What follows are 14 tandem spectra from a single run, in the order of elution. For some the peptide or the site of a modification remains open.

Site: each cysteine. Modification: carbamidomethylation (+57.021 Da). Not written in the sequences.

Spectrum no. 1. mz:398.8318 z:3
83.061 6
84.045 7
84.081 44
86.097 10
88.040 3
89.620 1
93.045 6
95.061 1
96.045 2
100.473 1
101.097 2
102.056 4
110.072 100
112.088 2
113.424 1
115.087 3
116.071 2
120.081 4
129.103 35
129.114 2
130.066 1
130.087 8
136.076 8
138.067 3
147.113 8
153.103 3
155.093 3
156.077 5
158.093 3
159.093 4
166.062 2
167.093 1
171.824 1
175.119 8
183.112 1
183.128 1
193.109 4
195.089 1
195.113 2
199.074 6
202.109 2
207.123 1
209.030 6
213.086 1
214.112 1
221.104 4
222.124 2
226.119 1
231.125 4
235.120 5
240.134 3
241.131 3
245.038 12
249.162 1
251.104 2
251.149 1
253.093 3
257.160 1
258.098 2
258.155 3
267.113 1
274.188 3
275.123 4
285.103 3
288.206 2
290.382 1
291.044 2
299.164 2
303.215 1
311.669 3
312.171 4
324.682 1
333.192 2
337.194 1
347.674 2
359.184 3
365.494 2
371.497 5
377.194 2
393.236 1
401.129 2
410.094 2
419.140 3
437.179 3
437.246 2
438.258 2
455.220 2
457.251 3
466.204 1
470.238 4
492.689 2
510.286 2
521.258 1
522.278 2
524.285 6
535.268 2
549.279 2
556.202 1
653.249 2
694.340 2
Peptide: unassigned
Observed mass: 1193.474 Da

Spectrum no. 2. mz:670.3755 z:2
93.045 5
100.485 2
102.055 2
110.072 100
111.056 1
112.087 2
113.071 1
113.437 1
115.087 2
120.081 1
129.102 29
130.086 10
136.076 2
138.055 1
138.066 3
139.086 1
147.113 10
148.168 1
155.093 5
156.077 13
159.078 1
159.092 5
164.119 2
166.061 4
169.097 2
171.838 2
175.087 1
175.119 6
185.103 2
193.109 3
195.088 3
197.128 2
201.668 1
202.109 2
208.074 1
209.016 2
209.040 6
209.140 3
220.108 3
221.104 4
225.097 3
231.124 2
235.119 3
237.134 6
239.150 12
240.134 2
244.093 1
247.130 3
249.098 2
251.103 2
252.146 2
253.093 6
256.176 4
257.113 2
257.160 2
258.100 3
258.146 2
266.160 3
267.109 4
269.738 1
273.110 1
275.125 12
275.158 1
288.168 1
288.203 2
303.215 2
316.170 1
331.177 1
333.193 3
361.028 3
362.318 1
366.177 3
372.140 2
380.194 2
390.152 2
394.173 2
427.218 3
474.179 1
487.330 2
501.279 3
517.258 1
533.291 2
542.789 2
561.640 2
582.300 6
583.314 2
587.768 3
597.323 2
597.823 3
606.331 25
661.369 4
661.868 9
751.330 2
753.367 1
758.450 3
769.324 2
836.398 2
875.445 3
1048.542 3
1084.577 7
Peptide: VRPNDRDVIQK
Match confidence: 0.55
Other possibilities: nothing close
Observed mass: 1338.736 Da
What each peak is:
immonium R-NH3 112.087
y1-H2O 129.102
y1-NH3 130.086
y1 147.113
b2-NH3 239.150
b2 256.176
y2-H2O 257.160
y2-NH3 258.146
b7^2 427.218
y4 487.330
b9^2 533.291
y9^2 542.789
b5 582.300
b10^2 597.323
b10^2+i 597.823
parent-H2O^2 661.369
parent-NH3^2 661.868
y6 758.450
b7-NH3 836.398
b9-NH3 1048.542
y9 1084.577

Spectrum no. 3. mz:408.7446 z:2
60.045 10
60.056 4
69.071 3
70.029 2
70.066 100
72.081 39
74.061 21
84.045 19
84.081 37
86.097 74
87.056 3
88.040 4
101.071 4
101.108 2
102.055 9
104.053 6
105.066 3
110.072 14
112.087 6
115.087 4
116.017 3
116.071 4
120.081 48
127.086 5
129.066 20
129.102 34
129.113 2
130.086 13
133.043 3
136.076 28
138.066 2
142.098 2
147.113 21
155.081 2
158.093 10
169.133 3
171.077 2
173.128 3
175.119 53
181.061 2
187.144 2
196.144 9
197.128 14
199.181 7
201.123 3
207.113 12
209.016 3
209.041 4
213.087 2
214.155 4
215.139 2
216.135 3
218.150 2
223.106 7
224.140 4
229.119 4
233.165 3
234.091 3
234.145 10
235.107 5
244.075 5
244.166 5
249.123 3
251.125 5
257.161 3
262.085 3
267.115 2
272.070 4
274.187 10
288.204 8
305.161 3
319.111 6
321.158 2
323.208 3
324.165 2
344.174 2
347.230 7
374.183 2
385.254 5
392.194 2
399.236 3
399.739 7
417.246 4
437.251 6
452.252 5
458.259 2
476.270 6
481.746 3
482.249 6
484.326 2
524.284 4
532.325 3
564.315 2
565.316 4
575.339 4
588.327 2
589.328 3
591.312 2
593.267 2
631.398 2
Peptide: QIVELSK
Match confidence: 0.90
Other possibilities: nothing close
PTMs: none
Bonds covered: 5 of 6
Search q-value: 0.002
Observed mass: 815.475 Da
What each peak is:
immonium S 60.045
immonium V 72.081
immonium E-H2O 84.045
immonium K-NH3 84.081
immonium L/I 86.097
a1 101.071
immonium K 101.108
immonium E 102.055
y1-H2O 129.102
y1-NH3 130.086
y1 147.113
a2 214.155
y2-H2O 216.135
b2-H2O 224.140
y2 234.145
b3-H2O 323.208
y3 347.230
parent-H2O^2 399.739
b4-H2O 452.252
y4-H2O 458.259
y4 476.270
y5 575.339

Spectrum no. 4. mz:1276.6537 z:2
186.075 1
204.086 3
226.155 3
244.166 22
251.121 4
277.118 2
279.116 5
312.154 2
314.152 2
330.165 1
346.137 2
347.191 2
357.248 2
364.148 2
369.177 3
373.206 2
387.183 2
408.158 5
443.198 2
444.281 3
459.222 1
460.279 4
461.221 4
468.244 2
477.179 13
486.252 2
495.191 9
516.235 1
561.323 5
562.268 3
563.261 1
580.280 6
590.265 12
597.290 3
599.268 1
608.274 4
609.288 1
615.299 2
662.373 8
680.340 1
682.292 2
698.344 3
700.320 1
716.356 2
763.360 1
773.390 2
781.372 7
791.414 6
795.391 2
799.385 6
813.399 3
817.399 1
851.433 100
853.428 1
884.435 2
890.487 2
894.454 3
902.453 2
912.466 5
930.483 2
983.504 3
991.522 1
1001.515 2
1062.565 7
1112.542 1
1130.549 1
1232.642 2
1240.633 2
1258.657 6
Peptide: no peptide assigned
Observed mass: 2551.293 Da

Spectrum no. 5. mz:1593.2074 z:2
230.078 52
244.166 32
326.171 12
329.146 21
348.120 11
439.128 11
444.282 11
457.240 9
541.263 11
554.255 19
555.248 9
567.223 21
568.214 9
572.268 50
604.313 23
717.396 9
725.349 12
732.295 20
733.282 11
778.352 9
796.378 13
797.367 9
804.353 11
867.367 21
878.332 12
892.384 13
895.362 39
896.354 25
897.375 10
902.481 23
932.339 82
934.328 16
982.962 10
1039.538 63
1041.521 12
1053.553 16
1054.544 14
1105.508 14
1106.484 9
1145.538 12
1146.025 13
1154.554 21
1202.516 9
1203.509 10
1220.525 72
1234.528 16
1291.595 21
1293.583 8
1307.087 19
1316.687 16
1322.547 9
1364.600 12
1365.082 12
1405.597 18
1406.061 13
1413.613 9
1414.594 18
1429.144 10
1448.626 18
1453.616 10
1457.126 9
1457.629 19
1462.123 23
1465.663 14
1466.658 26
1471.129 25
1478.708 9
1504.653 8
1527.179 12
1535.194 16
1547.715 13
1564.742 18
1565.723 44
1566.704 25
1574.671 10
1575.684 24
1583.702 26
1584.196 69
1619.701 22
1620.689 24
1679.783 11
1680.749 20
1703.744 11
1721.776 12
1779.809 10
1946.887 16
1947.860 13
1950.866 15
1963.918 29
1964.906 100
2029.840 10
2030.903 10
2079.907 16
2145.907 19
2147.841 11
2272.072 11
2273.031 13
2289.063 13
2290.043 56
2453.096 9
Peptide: unidentified
Observed mass: 3184.400 Da

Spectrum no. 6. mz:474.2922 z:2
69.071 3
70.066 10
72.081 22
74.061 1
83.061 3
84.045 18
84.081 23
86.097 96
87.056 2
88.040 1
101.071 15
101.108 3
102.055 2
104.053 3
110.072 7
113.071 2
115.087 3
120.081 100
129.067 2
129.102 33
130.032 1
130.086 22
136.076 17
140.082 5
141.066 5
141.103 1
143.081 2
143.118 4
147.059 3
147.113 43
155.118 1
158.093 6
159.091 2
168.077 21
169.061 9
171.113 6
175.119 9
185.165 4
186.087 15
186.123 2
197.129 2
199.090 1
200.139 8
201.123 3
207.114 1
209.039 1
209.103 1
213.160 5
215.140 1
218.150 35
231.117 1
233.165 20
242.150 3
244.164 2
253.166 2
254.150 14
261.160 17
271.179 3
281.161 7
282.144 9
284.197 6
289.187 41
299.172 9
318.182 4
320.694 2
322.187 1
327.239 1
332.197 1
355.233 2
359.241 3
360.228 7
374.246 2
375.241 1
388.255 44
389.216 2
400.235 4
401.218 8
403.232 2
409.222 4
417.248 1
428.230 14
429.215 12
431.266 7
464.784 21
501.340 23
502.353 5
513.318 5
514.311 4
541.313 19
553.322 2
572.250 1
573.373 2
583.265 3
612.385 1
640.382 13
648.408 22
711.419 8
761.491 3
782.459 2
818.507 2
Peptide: unknown
Observed mass: 946.570 Da

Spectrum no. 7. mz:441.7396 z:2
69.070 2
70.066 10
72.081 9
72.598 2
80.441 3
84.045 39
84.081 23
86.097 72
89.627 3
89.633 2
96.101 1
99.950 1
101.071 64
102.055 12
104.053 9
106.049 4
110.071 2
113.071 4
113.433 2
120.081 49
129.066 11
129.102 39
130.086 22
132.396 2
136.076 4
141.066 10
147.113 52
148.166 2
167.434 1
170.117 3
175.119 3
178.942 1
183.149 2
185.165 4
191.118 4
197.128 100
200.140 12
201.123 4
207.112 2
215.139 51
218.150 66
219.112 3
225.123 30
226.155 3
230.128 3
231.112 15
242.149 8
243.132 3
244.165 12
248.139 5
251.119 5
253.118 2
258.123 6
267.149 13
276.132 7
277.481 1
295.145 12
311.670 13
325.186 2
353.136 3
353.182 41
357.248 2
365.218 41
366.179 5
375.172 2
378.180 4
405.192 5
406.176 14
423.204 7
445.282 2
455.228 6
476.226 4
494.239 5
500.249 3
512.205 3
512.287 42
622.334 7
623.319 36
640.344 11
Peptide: ELQFFAK
Match confidence: 0.90
Other possibilities: nothing close
PTMs: none
Bonds covered: 5 of 6
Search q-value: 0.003
Taxon: Trichuris suis
Observed mass: 881.465 Da
What each peak is:
immonium E-H2O 84.045
immonium K-NH3 84.081
immonium L/I 86.097
immonium Q 101.071
a1 102.055
immonium F 120.081
y1-H2O 129.102
y1-NH3 130.086
y1 147.113
FA-CO internal 191.118
y2-H2O 200.140
y2-NH3 201.123
a2 215.139
y2 218.150
FA internal 219.112
b2-H2O 225.123
LQ internal 242.149
b2 243.132
QF-CO internal 248.139
FF-CO internal 267.149
QF internal 276.132
FF internal 295.145
b3-H2O 353.182
y3 365.218
FFA internal 366.179
QFF internal 423.204
QFFA internal 494.239
b4-H2O 500.249
y4 512.287
y5-NH3 623.319
y5 640.344

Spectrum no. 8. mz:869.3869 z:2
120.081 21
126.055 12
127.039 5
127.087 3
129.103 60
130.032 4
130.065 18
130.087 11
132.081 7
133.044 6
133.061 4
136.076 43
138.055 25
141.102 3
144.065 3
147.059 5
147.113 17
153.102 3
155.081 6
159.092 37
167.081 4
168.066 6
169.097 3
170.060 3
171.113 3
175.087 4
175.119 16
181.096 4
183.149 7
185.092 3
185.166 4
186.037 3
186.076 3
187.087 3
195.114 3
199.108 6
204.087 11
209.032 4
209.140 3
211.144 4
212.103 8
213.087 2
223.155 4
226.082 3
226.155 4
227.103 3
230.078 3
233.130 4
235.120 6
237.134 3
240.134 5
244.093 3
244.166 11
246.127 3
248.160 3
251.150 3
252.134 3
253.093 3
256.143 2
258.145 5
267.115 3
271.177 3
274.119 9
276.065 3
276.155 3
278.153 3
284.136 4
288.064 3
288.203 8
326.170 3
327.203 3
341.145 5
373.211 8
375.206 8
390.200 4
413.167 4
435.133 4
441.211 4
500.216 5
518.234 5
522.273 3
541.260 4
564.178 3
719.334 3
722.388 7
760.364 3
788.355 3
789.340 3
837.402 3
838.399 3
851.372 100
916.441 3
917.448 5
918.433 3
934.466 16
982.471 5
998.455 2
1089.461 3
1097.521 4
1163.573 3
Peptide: no confident match
Observed mass: 1736.759 Da

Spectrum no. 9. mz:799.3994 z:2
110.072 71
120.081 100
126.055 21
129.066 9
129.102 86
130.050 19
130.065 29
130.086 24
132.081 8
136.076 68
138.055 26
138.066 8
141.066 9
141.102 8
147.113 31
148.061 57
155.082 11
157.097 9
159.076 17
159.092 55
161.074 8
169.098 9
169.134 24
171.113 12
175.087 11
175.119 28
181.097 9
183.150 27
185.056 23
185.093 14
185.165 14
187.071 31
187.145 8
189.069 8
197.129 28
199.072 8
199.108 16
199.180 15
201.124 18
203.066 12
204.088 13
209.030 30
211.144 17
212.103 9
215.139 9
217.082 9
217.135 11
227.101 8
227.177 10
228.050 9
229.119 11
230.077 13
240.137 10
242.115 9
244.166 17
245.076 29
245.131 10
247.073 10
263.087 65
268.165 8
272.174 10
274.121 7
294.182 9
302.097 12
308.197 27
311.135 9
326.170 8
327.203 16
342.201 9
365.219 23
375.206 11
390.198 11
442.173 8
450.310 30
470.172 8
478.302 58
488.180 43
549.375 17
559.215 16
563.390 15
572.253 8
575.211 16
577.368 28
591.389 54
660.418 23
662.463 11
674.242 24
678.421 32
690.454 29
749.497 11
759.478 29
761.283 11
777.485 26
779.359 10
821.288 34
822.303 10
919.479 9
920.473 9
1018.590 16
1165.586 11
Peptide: VPPIGILSPSGMDADE
Match confidence: 0.90
Other possibilities: nothing close
PTMs: none
Bonds covered: 8 of 15
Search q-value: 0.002
Observed mass: 1596.784 Da
What each peak is:
y1-H2O 130.050
y1 148.061
a2 169.134
b2 197.129
y2-H2O 245.076
y2 263.087
b3 294.182
a6 549.375
b6 577.368
a7 662.463
b7 690.454
b8-H2O 759.478
b8 777.485
y8 821.288
b11 1018.590

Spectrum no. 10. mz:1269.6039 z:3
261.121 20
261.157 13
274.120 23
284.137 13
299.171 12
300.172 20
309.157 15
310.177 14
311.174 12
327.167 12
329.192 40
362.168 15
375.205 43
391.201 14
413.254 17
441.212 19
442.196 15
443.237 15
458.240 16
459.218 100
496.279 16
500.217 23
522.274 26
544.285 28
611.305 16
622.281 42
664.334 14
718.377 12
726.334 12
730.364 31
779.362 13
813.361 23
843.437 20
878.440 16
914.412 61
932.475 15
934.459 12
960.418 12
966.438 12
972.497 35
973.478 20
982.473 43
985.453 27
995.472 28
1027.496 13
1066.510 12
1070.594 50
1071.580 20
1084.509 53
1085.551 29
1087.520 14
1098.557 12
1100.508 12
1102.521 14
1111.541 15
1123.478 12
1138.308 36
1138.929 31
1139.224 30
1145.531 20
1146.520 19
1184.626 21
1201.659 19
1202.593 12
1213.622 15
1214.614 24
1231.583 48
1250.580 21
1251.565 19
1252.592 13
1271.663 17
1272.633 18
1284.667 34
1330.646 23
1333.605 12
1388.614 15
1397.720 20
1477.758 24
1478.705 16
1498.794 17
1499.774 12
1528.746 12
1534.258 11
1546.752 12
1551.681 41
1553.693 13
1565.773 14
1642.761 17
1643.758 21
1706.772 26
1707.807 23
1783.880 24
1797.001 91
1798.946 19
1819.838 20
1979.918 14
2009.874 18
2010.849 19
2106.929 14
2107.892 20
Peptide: unassigned
Observed mass: 3805.790 Da

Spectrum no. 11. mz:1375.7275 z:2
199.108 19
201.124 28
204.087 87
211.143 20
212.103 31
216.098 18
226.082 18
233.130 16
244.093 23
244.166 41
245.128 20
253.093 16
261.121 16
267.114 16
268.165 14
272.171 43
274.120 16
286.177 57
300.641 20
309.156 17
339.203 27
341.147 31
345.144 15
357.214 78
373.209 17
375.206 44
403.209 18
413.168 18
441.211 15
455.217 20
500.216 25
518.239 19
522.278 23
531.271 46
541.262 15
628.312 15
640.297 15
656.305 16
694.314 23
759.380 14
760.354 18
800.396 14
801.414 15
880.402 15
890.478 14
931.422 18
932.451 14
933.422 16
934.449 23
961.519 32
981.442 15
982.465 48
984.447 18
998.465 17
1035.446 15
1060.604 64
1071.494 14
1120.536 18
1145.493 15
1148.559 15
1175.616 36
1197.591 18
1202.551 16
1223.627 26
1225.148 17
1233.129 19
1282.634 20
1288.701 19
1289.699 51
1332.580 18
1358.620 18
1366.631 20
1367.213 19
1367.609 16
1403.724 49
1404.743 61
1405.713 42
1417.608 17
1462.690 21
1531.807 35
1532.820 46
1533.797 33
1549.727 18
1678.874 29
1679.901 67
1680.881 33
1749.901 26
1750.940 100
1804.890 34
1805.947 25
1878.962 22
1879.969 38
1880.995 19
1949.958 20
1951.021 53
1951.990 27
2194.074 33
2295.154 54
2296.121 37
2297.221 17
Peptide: unassigned
Observed mass: 2749.440 Da

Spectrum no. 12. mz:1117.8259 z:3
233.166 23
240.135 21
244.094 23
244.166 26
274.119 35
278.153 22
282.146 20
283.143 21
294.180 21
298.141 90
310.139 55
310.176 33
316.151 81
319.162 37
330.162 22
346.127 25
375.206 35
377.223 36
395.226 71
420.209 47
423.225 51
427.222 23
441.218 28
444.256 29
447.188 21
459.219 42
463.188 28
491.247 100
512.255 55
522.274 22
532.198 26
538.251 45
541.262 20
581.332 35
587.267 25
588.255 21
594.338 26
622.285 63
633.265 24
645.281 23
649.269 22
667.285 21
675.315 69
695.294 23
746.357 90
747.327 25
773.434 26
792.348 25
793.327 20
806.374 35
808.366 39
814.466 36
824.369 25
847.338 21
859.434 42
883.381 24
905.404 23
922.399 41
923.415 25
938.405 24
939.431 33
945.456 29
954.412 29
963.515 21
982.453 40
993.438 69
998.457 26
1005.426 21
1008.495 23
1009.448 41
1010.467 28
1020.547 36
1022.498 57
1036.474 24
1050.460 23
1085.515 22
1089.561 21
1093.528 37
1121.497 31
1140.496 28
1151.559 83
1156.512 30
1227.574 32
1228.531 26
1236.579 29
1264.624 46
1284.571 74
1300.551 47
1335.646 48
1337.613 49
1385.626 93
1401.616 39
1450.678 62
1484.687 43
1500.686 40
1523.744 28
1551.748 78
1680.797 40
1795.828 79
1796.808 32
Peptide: DSIM(+15.99)WSEEFLGNGNGDVVTGSFANWMATDGK
Match confidence: 0.85
Other possibilities: nothing close
PTMs: oxidation on M4
Bonds covered: 13 of 30
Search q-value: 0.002
Taxon: Trichuris suis
Observed mass: 3350.456 Da
What each peak is:
b3-H2O 298.141
b3 316.151
y3 319.162
SEE internal 346.127
y4 420.209
b4 463.188
y5 491.247
y6 622.285
b5 649.269
y7 808.366
b7-H2O 847.338
y8 922.399
y9 993.438
y12 1284.571
y13 1385.626
y14 1484.687

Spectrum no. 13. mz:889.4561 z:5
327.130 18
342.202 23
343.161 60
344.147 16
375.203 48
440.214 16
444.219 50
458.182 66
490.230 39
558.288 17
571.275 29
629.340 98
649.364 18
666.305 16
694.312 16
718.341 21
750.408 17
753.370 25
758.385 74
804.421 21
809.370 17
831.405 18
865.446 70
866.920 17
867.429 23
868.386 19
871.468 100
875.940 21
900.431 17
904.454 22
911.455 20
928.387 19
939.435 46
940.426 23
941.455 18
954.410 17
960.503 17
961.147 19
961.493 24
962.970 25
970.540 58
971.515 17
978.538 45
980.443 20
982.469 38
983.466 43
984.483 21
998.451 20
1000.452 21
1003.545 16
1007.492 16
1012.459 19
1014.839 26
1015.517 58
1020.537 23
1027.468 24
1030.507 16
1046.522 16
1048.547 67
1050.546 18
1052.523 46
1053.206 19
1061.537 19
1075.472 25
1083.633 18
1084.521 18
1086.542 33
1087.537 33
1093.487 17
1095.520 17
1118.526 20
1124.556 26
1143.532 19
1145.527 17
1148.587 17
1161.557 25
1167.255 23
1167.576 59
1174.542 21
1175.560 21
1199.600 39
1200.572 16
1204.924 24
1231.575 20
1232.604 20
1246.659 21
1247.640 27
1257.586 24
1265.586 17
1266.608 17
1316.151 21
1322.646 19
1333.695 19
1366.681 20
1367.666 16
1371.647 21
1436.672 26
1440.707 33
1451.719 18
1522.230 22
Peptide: FINDLDIIENTIYFTHSSTRWDLSDLSYLVLEGKPDGR
Match confidence: 0.90
Other possibilities: nothing close
PTMs: none
Bonds covered: 18 of 37
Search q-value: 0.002
Taxon: Trichuris suis
Observed mass: 4442.244 Da
What each peak is:
LDI internal 342.202
IND internal 343.161
DLD internal 344.147
b3 375.203
y4 444.219
b4 490.230
y6 629.340
b6 718.341
y7 758.385
y8 871.468
y24^3 911.455
y9 970.540
y26^3 1014.839
y27^3 1052.523
y10 1083.633
y30^3 1167.255
y31^3 1204.924
y11 1246.659
y22^2 1247.640
y23^2 1316.151
y12 1333.695
y24^2 1366.681

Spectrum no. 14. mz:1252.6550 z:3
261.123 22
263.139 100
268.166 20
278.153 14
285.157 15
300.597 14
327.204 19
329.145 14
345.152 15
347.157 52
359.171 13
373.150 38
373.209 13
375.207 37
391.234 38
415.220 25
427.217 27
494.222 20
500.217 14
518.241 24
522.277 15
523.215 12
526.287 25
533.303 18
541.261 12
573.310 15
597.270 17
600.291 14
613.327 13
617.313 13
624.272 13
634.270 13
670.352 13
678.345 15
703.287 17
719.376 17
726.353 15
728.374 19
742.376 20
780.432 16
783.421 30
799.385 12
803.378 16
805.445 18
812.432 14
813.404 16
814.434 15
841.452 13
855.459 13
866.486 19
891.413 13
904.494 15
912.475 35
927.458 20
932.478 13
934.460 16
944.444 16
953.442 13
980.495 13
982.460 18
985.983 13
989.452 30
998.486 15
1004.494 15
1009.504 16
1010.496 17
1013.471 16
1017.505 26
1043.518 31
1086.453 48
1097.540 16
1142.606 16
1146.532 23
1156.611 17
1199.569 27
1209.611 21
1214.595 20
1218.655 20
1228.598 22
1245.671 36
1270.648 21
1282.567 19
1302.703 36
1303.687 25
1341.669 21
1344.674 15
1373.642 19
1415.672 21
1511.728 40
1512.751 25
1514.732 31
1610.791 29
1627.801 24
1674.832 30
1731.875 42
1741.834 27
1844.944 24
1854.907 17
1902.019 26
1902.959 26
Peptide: no reliable match
Observed mass: 3754.943 Da

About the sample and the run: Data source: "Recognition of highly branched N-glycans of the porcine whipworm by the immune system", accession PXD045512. Organism of origin: Trichuris suis. The digesting enzyme was trypsin. Acquisition instrument: Q Exactive.